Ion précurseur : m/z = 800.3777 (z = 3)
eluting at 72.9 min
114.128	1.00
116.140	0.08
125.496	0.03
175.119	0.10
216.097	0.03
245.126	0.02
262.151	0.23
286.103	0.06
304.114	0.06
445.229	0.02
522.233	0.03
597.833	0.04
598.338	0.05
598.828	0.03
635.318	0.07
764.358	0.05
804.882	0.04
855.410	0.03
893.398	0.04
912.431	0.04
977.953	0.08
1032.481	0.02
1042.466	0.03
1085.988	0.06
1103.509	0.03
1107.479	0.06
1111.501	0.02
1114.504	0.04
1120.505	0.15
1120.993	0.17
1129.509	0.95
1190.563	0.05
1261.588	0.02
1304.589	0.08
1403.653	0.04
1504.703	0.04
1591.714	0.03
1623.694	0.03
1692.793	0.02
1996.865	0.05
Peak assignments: 175.119 [y1], 262.151 [y2], 522.233 [y4], 635.318 [y5], 764.358 [y6], 893.398 [y7], 804.882 [y14(2+)], 855.410 [y15(2+)], 912.431 [y16(2+)], 977.953 [y17(2+)], 1042.466 [y18(2+)], 1085.988 [y19(2+)], 1129.509 [y20(2+)], 445.229 [b4], 245.126 [y2-NH3], 1032.481 [y8-NH3], 1103.509 [y9-NH3], 1304.589 [y11-NH3], 1403.653 [y12-NH3], 1504.703 [y13-NH3], 1692.793 [y15-NH3], 1120.505 [y20-H2O(2+)], 1120.993 [y20-NH3(2+)], 114.128 [a1], 216.097 [NT internal], 286.103 [SSE-H2O internal], 304.114 [SSE internal]
Top hit: [Dimethyl]-LSSEMNTSTVNSAREELMESR 90%
Chemical formula: C95H163N29O39S2; Calculated mass: 2398.1104 Da; Precursor error: +0.3 ppm; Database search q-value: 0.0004; Precursor neutral mass: 2398.111 Da; Order not fixed by the main ion series: S8-R14, M18-E19

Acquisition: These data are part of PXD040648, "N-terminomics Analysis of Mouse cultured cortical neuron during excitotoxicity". Sampled organism(s): Mus musculus. Proteins were subjected to digestion with trypsin. Peptides were fragmented with HCD and the spectra were recorded on LTQ Orbitrap.